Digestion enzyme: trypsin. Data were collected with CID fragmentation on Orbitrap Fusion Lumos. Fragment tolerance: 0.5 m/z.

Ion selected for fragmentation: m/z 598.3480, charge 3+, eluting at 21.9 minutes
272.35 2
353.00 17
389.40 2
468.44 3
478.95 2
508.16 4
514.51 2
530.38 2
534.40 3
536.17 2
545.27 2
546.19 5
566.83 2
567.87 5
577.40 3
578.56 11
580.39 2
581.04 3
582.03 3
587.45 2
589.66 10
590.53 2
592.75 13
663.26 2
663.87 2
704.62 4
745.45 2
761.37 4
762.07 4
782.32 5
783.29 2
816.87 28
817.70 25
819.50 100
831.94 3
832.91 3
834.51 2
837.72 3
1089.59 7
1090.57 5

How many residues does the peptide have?
The peptide has 10 residues.

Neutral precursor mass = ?
A neutral mass of 1792.022 Da follows from (m/z − 1.00728) × 3.

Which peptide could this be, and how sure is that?
#1 [+304.2071]-YVAQAHDK[+304.2071]PR (prob. 99%)

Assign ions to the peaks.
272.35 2 y2
353.00 17 y3(2+)
389.40 2 unassigned
468.44 3 b1
478.95 2 unassigned
508.16 4 unassigned
514.51 2 y6(2+)
530.38 2 unassigned
534.40 3 unassigned
536.17 2 unassigned
545.27 2 unassigned
546.19 5 unassigned
566.83 2 unassigned
567.87 5 unassigned
577.40 3 unassigned
578.56 11 y7(2+)
580.39 2 unassigned
581.04 3 unassigned
582.03 3 unassigned
587.45 2 unassigned
589.66 10 unassigned
590.53 2 unassigned
592.75 13 parent-H2O(3+)
663.26 2 unassigned
663.87 2 unassigned
704.62 4 y3
745.45 2 unassigned
761.37 4 unassigned
762.07 4 unassigned
782.32 5 unassigned
783.29 2 unassigned
816.87 28 unassigned
817.70 25 unassigned
819.50 100 y4
831.94 3 unassigned
832.91 3 unassigned
834.51 2 unassigned
837.72 3 b5
1089.59 7 b7
1090.57 5 b7 iso1

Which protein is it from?
Heat shock protein 75 kDa, mitochondrial (TRAP1, Q12931), residues 317 to 326.

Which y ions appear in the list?
y2, y3, y4, y6 and y7.

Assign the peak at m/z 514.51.
Identity of m/z 514.51: y6(2+) - the last 6 residues (AHDKPR), charge 2+.